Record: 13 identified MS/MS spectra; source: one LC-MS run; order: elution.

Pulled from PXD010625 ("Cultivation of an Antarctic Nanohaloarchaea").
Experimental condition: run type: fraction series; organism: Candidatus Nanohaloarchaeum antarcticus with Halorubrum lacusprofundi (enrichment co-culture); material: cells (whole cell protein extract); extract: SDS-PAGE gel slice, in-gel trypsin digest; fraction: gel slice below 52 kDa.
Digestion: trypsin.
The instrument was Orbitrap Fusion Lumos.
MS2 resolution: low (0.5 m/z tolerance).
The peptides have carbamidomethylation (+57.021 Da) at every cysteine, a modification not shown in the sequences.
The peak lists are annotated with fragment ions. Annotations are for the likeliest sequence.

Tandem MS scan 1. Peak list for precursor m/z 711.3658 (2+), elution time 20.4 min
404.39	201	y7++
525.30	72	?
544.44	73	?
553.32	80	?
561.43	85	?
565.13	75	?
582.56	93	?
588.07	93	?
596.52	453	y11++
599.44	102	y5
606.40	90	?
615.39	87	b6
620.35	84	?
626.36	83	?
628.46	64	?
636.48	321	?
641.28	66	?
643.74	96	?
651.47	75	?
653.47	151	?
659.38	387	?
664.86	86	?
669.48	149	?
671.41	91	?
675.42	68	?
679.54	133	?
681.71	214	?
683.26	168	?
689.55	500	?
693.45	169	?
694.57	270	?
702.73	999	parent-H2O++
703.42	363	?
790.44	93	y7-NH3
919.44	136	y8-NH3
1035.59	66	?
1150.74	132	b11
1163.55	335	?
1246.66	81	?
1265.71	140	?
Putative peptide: TEAALEHAGRNPR
Confidence: 0.90
Also possible: none in contention
Error: -0.1 ppm | Matched intensity: 31% | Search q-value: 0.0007 | Measured neutral mass: 1420.717 Da | Order taken from the database: T1-E2, A3-E6, H7-A8, G9-N11, P12-R13

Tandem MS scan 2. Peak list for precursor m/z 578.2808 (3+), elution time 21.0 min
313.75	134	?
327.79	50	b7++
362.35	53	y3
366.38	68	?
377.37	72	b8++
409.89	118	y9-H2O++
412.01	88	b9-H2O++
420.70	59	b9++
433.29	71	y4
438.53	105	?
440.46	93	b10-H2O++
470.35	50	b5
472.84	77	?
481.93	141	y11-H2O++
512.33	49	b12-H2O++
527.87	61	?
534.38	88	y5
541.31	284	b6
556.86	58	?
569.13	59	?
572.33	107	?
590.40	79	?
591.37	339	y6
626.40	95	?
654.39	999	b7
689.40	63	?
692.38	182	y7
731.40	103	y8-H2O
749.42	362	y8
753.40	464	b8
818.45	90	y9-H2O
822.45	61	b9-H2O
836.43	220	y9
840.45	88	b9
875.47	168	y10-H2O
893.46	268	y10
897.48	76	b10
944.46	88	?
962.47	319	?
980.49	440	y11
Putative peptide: M[+15.9949]GHAGAIVSGSGTGTAQSK
Confidence: 0.99
Also possible: none in contention
Error: -0.2 ppm | Matched intensity: 79% | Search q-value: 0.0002 | Measured neutral mass: 1731.821 Da | Order taken from the database: M1-G5, Q17-K19

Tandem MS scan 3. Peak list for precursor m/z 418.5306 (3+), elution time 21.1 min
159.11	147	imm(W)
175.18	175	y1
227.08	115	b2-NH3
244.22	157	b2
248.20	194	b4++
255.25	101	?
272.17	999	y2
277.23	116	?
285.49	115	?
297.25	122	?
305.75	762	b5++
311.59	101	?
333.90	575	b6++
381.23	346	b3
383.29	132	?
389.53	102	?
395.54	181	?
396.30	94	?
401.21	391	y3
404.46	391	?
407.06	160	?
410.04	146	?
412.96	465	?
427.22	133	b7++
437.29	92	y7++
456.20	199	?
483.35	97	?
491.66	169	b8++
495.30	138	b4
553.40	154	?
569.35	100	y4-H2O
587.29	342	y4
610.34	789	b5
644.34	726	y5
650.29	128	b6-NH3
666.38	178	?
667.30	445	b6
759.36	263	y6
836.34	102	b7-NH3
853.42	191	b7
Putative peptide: SRHNDGWEPR
Confidence: 0.99
Also possible: none in contention
Error: +0.2 ppm | Matched intensity: 72% | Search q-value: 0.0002 | Measured neutral mass: 1252.570 Da | Order taken from the database: S1-R2

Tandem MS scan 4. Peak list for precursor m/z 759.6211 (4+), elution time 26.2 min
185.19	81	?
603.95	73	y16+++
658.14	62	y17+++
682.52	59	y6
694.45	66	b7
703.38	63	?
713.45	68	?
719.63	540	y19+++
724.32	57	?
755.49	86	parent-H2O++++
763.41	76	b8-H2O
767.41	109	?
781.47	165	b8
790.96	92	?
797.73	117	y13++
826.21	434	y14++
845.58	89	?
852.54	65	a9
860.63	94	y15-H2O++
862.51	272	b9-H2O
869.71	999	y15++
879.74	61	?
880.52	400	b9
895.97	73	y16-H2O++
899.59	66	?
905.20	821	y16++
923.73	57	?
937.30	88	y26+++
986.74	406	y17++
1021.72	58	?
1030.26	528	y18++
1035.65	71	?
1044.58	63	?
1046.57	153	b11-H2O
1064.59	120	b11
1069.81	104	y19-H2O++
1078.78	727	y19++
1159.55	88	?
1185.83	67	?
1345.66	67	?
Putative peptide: LLGGHSESVPSYASGGYYRDEKGHEALR
Confidence: 0.90
Also possible: none in contention
Error: +0.7 ppm | Matched intensity: 85% | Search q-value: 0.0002 | Measured neutral mass: 3034.455 Da | Order taken from the database: G3-E7, G16-K22, G23-R28

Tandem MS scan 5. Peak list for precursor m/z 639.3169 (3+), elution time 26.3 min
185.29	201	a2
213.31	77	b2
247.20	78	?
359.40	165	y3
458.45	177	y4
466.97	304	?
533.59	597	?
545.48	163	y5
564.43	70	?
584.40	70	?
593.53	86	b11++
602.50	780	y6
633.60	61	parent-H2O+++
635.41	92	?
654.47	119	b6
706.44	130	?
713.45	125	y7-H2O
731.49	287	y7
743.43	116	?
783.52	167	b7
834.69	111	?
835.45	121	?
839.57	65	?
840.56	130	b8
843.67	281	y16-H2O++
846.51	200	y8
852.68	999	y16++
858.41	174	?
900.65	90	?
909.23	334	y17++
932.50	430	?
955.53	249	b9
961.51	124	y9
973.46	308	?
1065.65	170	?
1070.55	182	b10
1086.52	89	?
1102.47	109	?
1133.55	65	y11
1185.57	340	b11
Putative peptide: VIGRVEEGDDDEGSVAIR
Confidence: 0.99
Also possible: none in contention
Error: +0.3 ppm | Matched intensity: 63% | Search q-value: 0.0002 | Measured neutral mass: 1914.929 Da | Order taken from the database: G3-E6, A16-R18

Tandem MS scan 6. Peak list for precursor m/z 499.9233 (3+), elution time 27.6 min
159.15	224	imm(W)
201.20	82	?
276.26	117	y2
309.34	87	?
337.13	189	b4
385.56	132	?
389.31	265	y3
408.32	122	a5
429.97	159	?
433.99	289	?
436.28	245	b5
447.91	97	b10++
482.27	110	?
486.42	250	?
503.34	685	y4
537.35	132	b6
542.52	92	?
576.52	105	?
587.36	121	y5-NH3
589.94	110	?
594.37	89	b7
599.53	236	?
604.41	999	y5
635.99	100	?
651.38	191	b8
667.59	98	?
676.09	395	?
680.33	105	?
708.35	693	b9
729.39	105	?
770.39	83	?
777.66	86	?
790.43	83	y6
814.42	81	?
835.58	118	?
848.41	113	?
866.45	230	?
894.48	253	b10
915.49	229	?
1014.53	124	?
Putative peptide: GAAHVTGGGWTNLTR
Confidence: 0.99
Also possible: none in contention
Error: -0.2 ppm | Matched intensity: 56% | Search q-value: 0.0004 | Measured neutral mass: 1496.748 Da | Order taken from the database: G1-H4, T14-R15

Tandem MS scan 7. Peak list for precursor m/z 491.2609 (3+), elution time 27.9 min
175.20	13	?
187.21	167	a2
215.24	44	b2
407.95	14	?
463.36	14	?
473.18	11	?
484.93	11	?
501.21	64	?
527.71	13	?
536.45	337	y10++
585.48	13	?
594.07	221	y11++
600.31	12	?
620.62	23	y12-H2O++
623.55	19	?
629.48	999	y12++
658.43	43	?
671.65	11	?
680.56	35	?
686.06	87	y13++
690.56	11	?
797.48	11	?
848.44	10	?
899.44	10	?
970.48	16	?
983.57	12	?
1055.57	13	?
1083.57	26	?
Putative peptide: TLADAGERPMAALR
Confidence: 0.99
Also possible: none in contention
Error: -0.3 ppm | Matched intensity: 83% | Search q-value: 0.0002 | Measured neutral mass: 1470.761 Da | Order taken from the database: A5-R14

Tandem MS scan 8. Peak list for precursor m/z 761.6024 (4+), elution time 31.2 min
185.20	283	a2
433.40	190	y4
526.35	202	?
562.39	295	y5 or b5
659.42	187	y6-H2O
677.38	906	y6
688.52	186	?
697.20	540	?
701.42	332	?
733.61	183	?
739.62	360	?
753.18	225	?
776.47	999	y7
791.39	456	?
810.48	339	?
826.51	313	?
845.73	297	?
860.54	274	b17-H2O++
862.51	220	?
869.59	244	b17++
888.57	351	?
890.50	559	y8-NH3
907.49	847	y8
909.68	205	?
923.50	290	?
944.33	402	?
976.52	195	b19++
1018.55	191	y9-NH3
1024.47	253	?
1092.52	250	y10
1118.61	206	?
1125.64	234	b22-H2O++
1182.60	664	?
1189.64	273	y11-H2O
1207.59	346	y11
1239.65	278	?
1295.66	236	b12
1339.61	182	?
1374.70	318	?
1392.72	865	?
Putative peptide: IVDAYAEAM[+15.9949]EEGKGAVSVDGQMVDEATNK
Confidence: 0.90
Also possible: none in contention
Error: +0.2 ppm | Matched intensity: 46% | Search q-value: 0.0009 | Measured neutral mass: 3042.380 Da | Order taken from the database: I1-G12, K13-S17, G20-Q21, D24-E25, A26-K29

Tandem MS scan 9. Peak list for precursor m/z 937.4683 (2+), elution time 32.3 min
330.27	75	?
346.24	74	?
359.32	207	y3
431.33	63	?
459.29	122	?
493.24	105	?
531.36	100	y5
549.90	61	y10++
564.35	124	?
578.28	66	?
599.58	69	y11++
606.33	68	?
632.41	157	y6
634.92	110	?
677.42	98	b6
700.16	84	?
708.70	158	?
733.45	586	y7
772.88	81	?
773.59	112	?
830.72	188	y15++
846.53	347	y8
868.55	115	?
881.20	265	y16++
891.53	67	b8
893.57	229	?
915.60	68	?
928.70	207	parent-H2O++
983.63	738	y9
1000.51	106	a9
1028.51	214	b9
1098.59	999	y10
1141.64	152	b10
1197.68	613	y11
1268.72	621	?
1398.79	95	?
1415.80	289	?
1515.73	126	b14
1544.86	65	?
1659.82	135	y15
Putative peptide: ITEEFGVDHITTGDALR
Confidence: 0.99
Also possible: none in contention
Error: +0.2 ppm | Matched intensity: 67% | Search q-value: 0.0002 | Measured neutral mass: 1872.922 Da | Order taken from the database: E3-G6, G13-D14, A15-R17

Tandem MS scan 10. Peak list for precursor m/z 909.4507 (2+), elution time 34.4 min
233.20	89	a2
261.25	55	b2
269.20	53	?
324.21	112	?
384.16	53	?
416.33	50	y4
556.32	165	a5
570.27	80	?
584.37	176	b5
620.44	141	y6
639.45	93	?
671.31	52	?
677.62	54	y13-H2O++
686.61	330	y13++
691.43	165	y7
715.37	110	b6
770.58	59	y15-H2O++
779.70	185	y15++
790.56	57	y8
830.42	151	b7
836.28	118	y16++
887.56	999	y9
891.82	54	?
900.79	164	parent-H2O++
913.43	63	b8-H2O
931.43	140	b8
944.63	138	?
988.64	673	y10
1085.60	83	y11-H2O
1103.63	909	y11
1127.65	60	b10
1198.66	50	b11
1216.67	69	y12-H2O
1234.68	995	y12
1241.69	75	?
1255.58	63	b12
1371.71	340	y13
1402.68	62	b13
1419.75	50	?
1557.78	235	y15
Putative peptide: FIGEHMDTPVAGFIAGR
Confidence: 0.99
Also possible: none in contention
Error: -3.4 ppm | Matched intensity: 90% | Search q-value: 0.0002 | Measured neutral mass: 1816.887 Da | Order taken from the database: G3-E4, I14-R17

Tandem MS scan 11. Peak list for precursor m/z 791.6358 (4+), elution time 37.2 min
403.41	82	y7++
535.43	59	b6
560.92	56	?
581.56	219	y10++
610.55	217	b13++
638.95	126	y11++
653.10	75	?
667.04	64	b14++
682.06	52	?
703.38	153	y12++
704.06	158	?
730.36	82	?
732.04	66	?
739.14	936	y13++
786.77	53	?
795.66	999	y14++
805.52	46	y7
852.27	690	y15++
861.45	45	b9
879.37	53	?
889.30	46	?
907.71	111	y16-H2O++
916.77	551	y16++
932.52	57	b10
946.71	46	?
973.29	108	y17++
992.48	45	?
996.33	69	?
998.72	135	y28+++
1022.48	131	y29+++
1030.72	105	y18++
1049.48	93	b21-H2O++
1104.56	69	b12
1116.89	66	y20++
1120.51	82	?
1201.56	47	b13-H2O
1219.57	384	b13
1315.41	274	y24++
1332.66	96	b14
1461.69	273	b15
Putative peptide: VAGIGHPDNAGDDLEILAEDIQDRTSNATR
Confidence: 0.99
Also possible: none in contention
Error: -1.2 ppm | Matched intensity: 87% | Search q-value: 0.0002 | Measured neutral mass: 3162.514 Da | Order taken from the database: G3-H6, P7-N9, G11-D12, I21-D23, R24-R30

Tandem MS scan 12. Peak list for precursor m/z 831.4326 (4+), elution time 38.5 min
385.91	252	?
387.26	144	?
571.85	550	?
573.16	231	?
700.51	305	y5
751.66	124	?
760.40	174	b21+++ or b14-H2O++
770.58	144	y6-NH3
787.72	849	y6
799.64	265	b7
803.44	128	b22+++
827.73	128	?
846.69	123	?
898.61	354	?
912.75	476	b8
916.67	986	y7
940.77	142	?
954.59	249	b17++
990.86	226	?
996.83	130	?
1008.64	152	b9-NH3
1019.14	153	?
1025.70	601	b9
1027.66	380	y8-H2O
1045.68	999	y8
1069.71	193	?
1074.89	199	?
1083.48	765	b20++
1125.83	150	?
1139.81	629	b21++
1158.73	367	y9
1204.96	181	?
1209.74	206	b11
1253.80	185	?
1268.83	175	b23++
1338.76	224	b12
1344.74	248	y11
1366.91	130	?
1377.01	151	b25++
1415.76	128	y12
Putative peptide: AFNSNHQILLAEKAKELAGELEESEWPIR
Confidence: 0.90
Also possible: none in contention
Error: +0.6 ppm | Matched intensity: 71% | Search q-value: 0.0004 | Measured neutral mass: 3321.701 Da | Order taken from the database: A1-Q7, L10-A11, K13-L17, G19-E20, W26-R29

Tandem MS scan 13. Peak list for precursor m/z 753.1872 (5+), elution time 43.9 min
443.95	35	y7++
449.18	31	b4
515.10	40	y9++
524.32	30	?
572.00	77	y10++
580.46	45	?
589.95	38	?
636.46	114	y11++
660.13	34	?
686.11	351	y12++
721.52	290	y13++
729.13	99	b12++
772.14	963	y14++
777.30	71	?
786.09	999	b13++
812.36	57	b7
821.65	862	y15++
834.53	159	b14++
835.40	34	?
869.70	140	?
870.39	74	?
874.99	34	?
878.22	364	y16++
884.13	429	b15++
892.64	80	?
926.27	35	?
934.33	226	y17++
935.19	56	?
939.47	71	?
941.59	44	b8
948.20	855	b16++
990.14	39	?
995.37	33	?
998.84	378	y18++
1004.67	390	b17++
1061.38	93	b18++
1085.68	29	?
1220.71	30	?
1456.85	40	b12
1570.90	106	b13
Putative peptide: DAFDIIHERTEENPVQILVTAVENAAPREETVR
Confidence: 0.99
Also possible: none in contention
Error: -0.6 ppm | Matched intensity: 89% | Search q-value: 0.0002 | Measured neutral mass: 3760.900 Da | Order taken from the database: D1-D4, I5-H7, R9-E12, P27-R33